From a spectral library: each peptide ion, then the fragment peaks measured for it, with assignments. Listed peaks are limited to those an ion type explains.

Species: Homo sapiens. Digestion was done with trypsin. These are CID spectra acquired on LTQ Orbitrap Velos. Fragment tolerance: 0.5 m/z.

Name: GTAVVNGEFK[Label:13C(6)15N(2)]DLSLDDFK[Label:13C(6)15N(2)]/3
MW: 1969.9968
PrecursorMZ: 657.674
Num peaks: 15
302.24 7 y2
532.18 7 y4
620.43 8 b12++
622.45 11 y10++
627.38 7 y5-H2O
710.33 6 b8-H2O
715.47 17 y12++
732.31 23 y6
733.31 10 y6 M+1
772.54 51 y13++
822.02 100 y14++
845.45 6 y7
871.53 50 y15++
907.08 62 y16++
960.38 5 y8
Confidence: secure

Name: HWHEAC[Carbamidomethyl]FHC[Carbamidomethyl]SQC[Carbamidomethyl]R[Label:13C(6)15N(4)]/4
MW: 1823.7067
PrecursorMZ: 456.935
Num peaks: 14
231.26 42 b3++
295.78 61 b4++
324.26 40 b2
331.30 34 b5++
345.21 20 y2
411.34 29 b6++
429.02 100 y6++
473.25 28 y3
484.84 19 b7++
560.19 55 y4
582.93 50 y8++
618.17 77 y9++
682.91 52 y10++
720.33 47 y5
Confidence: secure

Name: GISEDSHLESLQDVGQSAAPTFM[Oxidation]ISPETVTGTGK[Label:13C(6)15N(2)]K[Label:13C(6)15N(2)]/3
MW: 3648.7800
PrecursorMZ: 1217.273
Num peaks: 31
506.18 9 y5
607.34 17 y6
764.29 10 y14++
807.44 17 y8
839.30 22 b8
863.59 54 y16++
968.26 17 b9
1033.45 81 y10
1034.45 33 y10 M+1
1070.69 14 y21++
1102.46 12 y11-H2O
1120.48 100 y11
1121.54 38 y11 M+1
1177.88 22 y23++
1233.67 24 y12
1234.55 12 y12 M+1
1241.84 9 y24++
1296.61 11 b12
1380.67 23 y13
1381.65 14 y13 M+1
1406.53 11 y27++
1411.53 21 b13
1412.51 16 b13 M+1
1462.63 13 y28++
1510.66 22 b14
1574.83 15 y30++
1725.82 57 y16
1726.75 59 y16 M+1
1796.91 18 y17 or y34++
1924.74 26 b19
1925.70 39 b19 M+1
Confidence: secure

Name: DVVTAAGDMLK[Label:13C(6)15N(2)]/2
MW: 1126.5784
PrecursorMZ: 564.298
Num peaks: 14
187.06 22 a2
215.14 16 b2
314.18 19 b3
415.23 21 b4
457.22 23 y9++
468.20 33 b5-H2O
571.30 27 y5
596.27 23 b7-H2O
642.34 100 y6
643.41 23 y6 M+1
713.39 74 y7
814.40 87 y8
913.38 56 y9
914.47 18 y9 M+1
Confidence: secure

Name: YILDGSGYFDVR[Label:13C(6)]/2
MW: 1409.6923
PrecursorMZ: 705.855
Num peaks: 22
249.22 31 a2
277.13 24 b2
280.23 28 y2
395.30 7 y3
505.30 9 b4
542.32 13 y4
558.81 8 y10-H2O++
567.74 10 y10++
762.35 52 y6
763.42 17 y6 M+1
849.47 22 y7
850.42 8 y7 M+1
906.42 59 y8
907.38 16 y8 M+1
1016.46 6 b9
1021.41 53 y9
1022.40 20 y9 M+1
1116.51 8 y10-H2O
1131.43 15 b10
1132.50 8 b10 M+1
1134.47 100 y10
1135.50 40 y10 M+1
Confidence: secure

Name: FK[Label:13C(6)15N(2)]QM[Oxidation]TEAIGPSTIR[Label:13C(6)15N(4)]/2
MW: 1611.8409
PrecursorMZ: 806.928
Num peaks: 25
412.33 8 b3
542.26 7 b4-NH3
583.37 19 y5
622.35 6 y6-H2O
640.35 100 y6
641.40 26 y6 M+1
656.46 27 y12-H2O++
733.58 16 y13++
735.46 8 y7-H2O
753.43 40 y7
754.60 21 y7 M+1
824.43 29 y8
825.60 13 y8 M+1
860.37 6 b7
953.47 23 y9
954.50 14 y9 M+1
973.40 19 b8
974.52 5 b8 M+1
1054.58 18 y10
1055.54 12 y10 M+1
1201.55 11 y11
1202.60 6 y11 M+1
1312.64 6 y12-NH3
1329.52 11 y12
1330.65 5 y12 M+1
Confidence: secure